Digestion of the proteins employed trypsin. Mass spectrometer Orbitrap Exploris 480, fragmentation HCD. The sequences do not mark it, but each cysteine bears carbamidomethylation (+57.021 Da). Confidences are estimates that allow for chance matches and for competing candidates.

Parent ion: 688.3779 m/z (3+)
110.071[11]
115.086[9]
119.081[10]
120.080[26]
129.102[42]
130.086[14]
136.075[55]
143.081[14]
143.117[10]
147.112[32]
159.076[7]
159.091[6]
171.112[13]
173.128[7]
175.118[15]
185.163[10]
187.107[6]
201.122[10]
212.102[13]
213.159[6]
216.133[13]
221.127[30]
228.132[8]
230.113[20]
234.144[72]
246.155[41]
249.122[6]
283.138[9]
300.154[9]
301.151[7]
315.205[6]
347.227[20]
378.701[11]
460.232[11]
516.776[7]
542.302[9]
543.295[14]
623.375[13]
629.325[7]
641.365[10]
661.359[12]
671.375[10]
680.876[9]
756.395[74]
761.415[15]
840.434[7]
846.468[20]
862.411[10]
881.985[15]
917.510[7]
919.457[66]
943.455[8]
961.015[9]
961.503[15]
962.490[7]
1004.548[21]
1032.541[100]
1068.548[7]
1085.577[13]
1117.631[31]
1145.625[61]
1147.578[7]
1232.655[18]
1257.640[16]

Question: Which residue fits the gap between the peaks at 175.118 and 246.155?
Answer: The peaks are 71.037 apart, matching alanine (A) with residue mass 71.037.

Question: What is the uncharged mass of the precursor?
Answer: 2062.112 Da, the result of (m/z minus 1.00728) times 3.

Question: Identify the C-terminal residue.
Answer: Arginine, R.

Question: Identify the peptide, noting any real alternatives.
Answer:
  AASAAGLSIHVPFAPGRVDAR	high, 99%

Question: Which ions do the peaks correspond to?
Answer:
| m/z | ion |
|---|---|
| 110.071 | Imm-H |
| 115.086 | a2 |
| 120.080 | Imm-F |
| 143.081 | b2 |
| 175.118 | y1 |
| 212.102 | b3-H2O |
| 230.113 | b3 |
| 246.155 | y2 |
| 283.138 | b4-H2O |
| 301.151 | b4 |
| 543.295 | y10++ |
| 629.325 | b8 |
| 661.359 | y12++ |
| 761.415 | y14++ |
| 846.468 | y16++ |
| 881.985 | y17++ |
| 917.510 | y18++ |
| 961.015 | y19++ |
| 1068.548 | y10-NH3 |
| 1085.577 | y10 |

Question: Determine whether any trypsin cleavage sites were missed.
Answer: Missed cleavages: 1; C-terminal to R17.

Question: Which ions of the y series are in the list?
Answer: y1, y2, y10, y12, y14, y16, y17, y18 and y19.

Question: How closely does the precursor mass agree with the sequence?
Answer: Calculated m/z: 688.3763; error: +2.3 ppm.

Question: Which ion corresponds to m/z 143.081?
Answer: The peak at m/z 143.081 is the ion b2, which here means the first 2 residues (AA), charge 1+.